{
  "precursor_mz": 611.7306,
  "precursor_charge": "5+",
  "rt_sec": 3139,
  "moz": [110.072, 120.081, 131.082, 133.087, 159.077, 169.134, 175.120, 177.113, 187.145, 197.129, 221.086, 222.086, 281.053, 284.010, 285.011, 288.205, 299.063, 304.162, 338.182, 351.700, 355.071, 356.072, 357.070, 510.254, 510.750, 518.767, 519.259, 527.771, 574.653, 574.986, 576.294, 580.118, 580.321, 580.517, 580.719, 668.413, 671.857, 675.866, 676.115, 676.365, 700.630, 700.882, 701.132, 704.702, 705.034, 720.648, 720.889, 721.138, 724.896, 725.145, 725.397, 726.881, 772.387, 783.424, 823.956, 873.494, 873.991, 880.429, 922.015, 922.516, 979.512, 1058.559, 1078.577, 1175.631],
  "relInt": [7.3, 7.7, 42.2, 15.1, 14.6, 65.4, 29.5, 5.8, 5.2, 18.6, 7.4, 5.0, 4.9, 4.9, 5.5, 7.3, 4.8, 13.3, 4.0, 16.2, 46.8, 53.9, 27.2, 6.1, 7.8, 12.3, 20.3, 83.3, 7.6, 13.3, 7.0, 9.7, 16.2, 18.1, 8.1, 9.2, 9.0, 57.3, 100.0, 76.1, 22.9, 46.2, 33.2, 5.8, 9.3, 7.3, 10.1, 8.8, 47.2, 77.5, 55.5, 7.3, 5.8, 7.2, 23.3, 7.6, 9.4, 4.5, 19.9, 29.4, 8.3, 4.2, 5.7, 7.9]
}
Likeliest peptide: SAPVFTRALAFGDRIALVDQHGRHTYR (0.90)
Precursor error: +3.5 ppm
Cleavages seen: 9 of 26
Protein match: Malonate--CoA ligase ACSF3, mitochondrial (ACSF3, Q4G176)
Measured neutral mass: 3053.617 Da
Explained peaks: immonium H 110.072; immonium F 120.081; a2 131.082; b2 159.077; y1 175.120; y2 338.182; y8-H2O++ 518.767; y8-NH3++ 519.259; y8++ 527.771; y14+++ 574.653; y14+++ iso1 574.986; y4 576.294; y25^5 580.118; y25^5 iso1 580.321; y25^5 iso2 580.517; y25^5 iso3 580.719; y18+++ 704.702; y18+++ iso1 705.034; y12++ 726.881; y6-NH3 772.387; y13++ 783.424

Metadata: The sample was taken from Homo sapiens. Protease for the digest: trypsin. Acquired with HCD fragmentation.